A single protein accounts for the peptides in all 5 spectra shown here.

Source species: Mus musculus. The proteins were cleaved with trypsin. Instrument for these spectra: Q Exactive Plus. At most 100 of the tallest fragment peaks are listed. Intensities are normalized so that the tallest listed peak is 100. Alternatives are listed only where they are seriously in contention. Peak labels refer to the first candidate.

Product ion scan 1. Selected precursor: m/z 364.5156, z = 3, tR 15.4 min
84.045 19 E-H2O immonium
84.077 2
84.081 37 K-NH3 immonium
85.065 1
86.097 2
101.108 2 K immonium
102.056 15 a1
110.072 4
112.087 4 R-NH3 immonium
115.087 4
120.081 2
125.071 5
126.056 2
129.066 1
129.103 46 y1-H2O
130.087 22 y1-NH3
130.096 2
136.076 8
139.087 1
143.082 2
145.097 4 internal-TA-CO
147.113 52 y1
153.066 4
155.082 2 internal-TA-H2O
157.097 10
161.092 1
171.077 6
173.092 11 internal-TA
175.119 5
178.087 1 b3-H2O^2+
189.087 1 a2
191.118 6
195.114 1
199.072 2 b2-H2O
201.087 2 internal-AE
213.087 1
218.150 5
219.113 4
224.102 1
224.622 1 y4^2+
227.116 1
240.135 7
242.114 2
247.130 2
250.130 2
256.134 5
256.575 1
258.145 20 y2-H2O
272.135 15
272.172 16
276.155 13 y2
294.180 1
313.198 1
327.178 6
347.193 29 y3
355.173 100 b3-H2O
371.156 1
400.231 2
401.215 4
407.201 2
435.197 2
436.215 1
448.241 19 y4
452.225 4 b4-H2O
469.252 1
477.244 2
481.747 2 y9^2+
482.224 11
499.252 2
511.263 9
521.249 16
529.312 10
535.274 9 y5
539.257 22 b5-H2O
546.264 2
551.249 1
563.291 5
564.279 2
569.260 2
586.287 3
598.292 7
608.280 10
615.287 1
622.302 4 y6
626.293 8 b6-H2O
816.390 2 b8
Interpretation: ESRPSSTAEK - secure

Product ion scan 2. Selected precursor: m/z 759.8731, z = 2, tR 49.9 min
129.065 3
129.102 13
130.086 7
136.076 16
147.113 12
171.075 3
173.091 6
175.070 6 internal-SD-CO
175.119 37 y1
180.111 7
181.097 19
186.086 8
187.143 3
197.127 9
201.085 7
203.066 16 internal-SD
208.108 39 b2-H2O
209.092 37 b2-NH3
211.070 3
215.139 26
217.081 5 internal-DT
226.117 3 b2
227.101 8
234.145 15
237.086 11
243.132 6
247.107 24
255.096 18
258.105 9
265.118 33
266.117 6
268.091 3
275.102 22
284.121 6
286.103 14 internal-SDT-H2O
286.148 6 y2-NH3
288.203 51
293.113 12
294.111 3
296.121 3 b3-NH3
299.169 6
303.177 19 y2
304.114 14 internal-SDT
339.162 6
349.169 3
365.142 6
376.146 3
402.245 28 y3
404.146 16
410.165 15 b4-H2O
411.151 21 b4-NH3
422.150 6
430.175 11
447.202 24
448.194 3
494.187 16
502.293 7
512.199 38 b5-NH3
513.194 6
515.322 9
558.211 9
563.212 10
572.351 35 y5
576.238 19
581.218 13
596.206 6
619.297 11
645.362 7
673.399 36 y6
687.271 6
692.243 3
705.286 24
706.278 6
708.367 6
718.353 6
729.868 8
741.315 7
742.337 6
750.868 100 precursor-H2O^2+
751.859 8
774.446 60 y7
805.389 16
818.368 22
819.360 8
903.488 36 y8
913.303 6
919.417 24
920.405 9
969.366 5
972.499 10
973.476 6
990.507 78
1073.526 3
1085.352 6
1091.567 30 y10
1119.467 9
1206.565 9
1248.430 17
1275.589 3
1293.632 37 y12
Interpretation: QPSDTSETTGLVQR - secure

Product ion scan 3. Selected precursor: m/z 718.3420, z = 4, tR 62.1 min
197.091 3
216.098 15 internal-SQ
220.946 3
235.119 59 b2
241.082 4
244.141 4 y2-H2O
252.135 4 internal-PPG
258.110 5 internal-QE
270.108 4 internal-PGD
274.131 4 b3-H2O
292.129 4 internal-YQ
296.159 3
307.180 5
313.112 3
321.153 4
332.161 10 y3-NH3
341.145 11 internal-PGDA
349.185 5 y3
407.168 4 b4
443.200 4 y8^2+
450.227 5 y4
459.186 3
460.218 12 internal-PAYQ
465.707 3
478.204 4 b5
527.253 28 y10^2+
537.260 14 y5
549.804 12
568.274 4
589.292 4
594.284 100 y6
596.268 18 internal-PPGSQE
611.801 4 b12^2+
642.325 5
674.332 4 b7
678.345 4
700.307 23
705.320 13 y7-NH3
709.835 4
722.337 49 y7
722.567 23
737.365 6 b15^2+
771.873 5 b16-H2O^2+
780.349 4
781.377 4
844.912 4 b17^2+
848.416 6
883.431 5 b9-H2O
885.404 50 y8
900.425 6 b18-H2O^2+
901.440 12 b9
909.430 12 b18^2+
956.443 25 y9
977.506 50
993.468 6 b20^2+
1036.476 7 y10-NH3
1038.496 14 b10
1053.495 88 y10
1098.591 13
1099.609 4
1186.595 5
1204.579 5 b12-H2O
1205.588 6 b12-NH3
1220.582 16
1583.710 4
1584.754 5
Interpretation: HPGDAPVLNHPSPPGSQEPAYQGSTSSR - secure

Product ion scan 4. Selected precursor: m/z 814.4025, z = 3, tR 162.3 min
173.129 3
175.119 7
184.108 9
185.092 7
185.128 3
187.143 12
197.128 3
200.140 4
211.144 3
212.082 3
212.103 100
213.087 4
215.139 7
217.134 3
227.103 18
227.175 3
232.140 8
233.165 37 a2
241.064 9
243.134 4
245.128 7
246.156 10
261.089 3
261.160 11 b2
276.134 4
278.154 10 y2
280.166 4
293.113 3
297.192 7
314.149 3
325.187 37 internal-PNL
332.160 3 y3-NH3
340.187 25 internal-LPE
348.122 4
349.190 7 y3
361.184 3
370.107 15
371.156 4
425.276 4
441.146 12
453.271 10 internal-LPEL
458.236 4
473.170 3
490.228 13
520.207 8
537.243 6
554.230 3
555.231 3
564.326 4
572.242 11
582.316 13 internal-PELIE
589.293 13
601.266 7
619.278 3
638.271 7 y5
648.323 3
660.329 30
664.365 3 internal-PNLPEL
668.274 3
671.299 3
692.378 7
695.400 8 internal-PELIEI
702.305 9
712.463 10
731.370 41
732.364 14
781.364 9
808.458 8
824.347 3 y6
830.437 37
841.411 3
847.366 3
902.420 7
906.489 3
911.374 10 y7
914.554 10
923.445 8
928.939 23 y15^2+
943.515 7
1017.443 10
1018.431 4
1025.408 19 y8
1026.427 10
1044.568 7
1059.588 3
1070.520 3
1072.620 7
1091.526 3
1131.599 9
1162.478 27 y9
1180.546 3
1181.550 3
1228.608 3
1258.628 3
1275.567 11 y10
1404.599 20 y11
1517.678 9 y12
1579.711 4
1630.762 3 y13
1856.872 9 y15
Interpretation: LFPNLPELIEIHNSWC[+57.0215]EAMK - secure

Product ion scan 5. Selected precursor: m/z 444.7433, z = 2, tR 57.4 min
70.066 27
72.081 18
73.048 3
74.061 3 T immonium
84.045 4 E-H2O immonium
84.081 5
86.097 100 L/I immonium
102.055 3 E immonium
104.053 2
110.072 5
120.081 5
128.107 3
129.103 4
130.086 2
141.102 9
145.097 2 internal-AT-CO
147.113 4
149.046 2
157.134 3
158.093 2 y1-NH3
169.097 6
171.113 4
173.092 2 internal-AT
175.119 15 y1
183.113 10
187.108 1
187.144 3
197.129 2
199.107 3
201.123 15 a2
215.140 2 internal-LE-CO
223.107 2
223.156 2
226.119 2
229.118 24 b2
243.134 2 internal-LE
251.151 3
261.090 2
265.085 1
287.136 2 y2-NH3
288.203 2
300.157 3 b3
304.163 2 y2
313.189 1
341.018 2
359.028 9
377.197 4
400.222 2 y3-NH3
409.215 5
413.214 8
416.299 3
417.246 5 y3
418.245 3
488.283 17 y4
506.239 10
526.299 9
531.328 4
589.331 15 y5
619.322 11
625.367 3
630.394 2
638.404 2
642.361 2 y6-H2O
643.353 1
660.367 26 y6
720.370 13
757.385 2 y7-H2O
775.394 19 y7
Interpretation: LDATALER - secure

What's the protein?
Rho guanine nucleotide exchange factor 11 (Arhgef11, Q68FM7).